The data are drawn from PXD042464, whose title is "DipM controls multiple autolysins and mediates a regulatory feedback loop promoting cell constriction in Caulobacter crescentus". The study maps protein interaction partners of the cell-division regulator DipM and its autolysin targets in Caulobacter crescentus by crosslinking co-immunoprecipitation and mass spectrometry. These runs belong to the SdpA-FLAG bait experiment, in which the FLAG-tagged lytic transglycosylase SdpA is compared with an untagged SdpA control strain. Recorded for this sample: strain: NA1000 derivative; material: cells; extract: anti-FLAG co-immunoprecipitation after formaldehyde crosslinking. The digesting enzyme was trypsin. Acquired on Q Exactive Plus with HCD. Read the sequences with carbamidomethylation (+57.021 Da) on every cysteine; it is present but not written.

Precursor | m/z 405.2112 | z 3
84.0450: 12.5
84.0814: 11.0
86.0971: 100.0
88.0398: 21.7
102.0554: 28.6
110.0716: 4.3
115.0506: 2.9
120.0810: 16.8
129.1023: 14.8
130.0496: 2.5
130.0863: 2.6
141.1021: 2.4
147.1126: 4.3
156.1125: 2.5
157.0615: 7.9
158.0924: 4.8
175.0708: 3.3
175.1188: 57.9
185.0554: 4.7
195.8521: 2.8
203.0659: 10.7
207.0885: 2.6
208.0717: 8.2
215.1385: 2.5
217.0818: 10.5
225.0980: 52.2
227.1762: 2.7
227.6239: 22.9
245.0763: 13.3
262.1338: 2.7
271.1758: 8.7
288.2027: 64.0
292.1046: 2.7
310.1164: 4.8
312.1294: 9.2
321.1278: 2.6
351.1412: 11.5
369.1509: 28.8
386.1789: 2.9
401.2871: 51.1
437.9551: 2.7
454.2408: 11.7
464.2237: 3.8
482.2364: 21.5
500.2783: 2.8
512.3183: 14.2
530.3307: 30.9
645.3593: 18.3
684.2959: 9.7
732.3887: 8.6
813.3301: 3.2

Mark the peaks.
175.1188 y1, 288.2027 y2, 401.2871 y3, 530.3307 y4, 645.3593 y5, 732.3887 y6, 225.0980 b2, 312.1294 b3, 369.1509 b4, 482.2364 b5, 684.2959 b7, 813.3301 b8, 158.0924 y1-NH3, 271.1758 y2-NH3, 512.3183 y4-H2O, 207.0885 b2-H2O, 351.1412 b4-H2O, 464.2237 b5-H2O, 454.2408 a5, 175.0708 internal SD-CO, 185.0554 internal SD-H2O, 203.0659 internal SD, 217.0818 internal DE-CO, 227.1762 internal LL, 245.0763 internal DE, 84.0450 imm. E-H2O, 86.0971 imm. L/I, 88.0398 imm. D, 102.0554 imm. E, 110.0716 imm. H

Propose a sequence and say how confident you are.
SHSGISDELLR
Match confidence: near certain, 99%

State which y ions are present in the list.
y1, y2, y3, y4, y5 and y6.

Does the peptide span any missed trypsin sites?
There are none.